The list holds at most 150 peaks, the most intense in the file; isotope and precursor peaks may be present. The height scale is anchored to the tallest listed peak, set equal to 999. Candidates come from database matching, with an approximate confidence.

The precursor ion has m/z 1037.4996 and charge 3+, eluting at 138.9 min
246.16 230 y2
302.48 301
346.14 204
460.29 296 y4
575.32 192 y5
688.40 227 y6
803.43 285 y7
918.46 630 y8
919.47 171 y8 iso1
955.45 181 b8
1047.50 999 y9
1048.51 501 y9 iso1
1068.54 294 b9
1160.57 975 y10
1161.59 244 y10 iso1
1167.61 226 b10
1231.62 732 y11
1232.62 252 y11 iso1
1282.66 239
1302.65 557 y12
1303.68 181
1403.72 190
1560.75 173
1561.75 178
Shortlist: {"LLEEHFADLVDYDFTAALEDDLDTIAR": "99%"}
Modifications: none; Theoretical neutral mass: 3109.4768 Da; Matched intensity: 83%; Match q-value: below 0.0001; Neutral mass: 3109.477 Da; Stretches of unproven order: L1-D8, D11-T15, T24-I25, A26-R27

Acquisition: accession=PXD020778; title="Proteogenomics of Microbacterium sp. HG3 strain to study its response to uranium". Species sampled: Microbacterium sp. Recorded for this sample: strain: HG3. The proteins had been digested by trypsin. Spectrometer: Q Exactive HF.